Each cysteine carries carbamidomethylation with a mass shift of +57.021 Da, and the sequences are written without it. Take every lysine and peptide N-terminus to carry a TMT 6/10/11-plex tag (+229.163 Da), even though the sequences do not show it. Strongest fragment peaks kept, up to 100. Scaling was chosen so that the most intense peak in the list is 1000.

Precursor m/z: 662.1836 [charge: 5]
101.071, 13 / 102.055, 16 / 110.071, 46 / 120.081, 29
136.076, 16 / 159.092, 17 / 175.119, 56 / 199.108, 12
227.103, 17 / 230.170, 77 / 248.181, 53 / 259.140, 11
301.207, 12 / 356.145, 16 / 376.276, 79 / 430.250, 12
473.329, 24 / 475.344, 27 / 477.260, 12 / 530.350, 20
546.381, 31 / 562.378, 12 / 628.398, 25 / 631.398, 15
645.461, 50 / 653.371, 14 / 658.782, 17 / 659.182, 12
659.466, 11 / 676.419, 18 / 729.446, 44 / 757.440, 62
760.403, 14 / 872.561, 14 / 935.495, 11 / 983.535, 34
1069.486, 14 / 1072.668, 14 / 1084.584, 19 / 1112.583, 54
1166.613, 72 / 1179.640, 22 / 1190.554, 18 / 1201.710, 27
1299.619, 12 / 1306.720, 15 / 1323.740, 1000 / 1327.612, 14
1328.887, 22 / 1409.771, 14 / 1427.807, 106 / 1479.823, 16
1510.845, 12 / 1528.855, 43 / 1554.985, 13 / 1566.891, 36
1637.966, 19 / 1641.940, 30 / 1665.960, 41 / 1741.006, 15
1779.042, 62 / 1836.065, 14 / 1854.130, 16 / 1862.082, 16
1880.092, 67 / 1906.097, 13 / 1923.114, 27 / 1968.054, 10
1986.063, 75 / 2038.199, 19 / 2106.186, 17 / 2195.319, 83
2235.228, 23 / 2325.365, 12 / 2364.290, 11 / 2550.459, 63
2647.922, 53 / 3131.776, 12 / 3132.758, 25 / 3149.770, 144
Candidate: RLEEPEEPKVLTPEEQLADKLR
Probability correct: 99%
Mods: only the fixed ones | Monoisotopic mass: 3305.8803 Da | Share of listed intensity explained: 35% | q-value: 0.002 | Organism: Homo sapiens | Residues whose order the peaks leave open: R1-E3, P5-E6, P8-K9, P13-E14, Q16-D19, K20-L21
Peak annotations: 175.119 = y1, 645.461 = y3, 1072.668 = y7, 1201.710 = y8, 1427.807 = y10, 1528.855 = y11, 1641.940 = y12, 1741.006 = y13, 2195.319 = y15, 2550.459 = y18, 628.398 = b3, 757.440 = b4, 983.535 = b6, 1112.583 = b7, 1566.891 = b9, 1665.960 = b10, 1779.042 = b11, 1880.092 = b12, 2106.186 = b14, 2235.228 = b15, 3132.758 = b21, 1510.845 = y11-H2O, 1862.082 = b12-H2O, 729.446 = a4, 1084.584 = a7, 1637.966 = a10, 658.782 = precursor-NH3^5, 356.145 = int. EEP, 101.071 = immonium Q, 102.055 = immonium E, 230.170 = tag ion

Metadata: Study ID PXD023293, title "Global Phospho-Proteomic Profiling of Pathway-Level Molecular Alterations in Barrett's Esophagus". organism=Homo sapiens. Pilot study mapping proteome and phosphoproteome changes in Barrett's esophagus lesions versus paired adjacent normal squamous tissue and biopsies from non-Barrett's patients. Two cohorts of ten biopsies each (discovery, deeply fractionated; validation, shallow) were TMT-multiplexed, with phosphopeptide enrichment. Conditions of this sample: material: esophageal biopsy; multiplexed: Barrett's esophagus, paired adjacent normal and non-Barrett's control biopsies. The digestion used trypsin. Which instrument? Q Exactive HF-X. Fragment peaks have been charge-reduced to 1+ wherever their charge could be determined.